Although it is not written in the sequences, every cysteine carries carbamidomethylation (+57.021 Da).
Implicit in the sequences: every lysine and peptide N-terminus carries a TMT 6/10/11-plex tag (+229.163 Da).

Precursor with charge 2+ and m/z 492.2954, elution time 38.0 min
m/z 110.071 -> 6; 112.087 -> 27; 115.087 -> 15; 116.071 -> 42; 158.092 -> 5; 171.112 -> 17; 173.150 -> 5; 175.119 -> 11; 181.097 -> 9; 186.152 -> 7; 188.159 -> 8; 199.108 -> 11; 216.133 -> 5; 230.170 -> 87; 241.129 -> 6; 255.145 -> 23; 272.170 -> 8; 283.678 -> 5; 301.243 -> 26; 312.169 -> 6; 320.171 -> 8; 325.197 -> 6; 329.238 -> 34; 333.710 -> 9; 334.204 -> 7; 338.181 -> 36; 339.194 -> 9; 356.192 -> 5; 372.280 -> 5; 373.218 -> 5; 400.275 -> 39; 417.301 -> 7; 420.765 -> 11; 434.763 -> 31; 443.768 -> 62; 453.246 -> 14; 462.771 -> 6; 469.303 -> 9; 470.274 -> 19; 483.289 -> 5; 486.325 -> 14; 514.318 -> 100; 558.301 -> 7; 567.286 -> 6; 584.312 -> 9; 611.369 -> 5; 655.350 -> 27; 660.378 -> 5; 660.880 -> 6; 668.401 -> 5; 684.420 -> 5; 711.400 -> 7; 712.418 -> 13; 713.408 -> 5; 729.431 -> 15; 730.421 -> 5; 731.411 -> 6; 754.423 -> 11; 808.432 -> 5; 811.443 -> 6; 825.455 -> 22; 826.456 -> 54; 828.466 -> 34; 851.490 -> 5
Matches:
- VANPTRP (prob. 0.99)
Modifications: only the fixed ones | Chemical formula: C40[13C]4H75N12[15N]O12 | Theoretical neutral mass: 982.5763 Da | Error: -0.0 ppm | Bonds covered: 6 of 6 | Measured neutral mass: 982.576 Da
Assigned peaks:
| m/z | ion |
|---|---|
| 116.071 | y1 |
| 272.170 | y2 |
| 373.218 | y3 |
| 470.274 | y4 |
| 584.312 | y5 |
| 655.350 | y6 |
| 329.238 | b1 |
| 400.275 | b2 |
| 514.318 | b3 |
| 611.369 | b4 |
| 712.418 | b5 |
| 434.763 | b6++ |
| 255.145 | y2-NH3 |
| 356.192 | y3-NH3 |
| 453.246 | y4-NH3 |
| 567.286 | y5-NH3 |
| 851.490 | b6-NH3 |
| 301.243 | a1 |
| 372.280 | a2 |
| 486.325 | a3 |
| 684.420 | a5 |
| 483.289 | precursor-H2O++ |
| 171.112 | internal PT-CO |
| 181.097 | internal PT-H2O |
| 199.108 | internal PT |
| 112.087 | immonium R-NH3 |
| 230.170 | tag ion |

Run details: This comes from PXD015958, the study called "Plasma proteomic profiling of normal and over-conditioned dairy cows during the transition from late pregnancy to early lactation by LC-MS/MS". Material from Bos taurus was analysed. Sample conditions: strain: Holstein; material: blood plasma. The digesting enzyme was trypsin. Source instrument: Q Exactive Plus.